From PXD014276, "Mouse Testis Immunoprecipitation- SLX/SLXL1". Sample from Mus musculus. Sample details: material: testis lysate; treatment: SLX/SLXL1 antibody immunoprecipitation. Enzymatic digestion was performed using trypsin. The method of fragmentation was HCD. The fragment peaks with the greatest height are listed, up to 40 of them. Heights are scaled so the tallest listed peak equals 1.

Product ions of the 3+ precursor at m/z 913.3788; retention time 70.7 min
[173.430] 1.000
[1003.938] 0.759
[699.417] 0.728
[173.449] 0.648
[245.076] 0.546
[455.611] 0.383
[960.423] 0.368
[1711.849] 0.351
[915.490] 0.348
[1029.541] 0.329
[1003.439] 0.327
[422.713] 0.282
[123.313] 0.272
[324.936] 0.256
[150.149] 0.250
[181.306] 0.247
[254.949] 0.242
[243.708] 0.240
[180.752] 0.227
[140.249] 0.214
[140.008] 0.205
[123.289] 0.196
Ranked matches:
1. DEETEESEYDSEHENSEPVTNIR (0.60)
Interpreted peaks:
| m/z | ion |
|---|---|
| 1003.94 | y17++ isotope |
| 699.42 | y6 |
| 245.08 | b2 |
| 915.49 | y8 |
| 1029.54 | y9 |
| 1003.44 | y17++ |